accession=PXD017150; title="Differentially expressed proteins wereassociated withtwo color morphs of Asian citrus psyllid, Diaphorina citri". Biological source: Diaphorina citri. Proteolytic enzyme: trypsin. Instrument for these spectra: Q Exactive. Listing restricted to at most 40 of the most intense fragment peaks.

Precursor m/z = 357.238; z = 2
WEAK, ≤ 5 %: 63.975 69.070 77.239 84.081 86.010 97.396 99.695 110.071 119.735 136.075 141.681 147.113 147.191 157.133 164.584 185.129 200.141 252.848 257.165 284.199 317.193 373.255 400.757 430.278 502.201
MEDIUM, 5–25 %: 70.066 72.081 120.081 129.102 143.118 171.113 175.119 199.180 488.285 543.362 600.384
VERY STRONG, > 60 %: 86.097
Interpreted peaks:
ion	m/z
y1 +R	175.119
y3 +AA	317.193
y4 +I	430.278
y5 +L	543.362
y6 +G	600.384
b2 +IG	171.113
b3 +L	284.199
a2	143.118
IA-CO internal	157.133
IA internal	185.129
immonium L/I	86.097
Interpretation: IGLIAAR - 99%
Modifications: none
Molecular formula: C32H60N10O8
Theoretical neutral mass: 712.4596 Da
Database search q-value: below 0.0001
Protein: Large ribosomal subunit protein uL2 (LOC103514987, A0A1S3DB40)
Residues: 235-241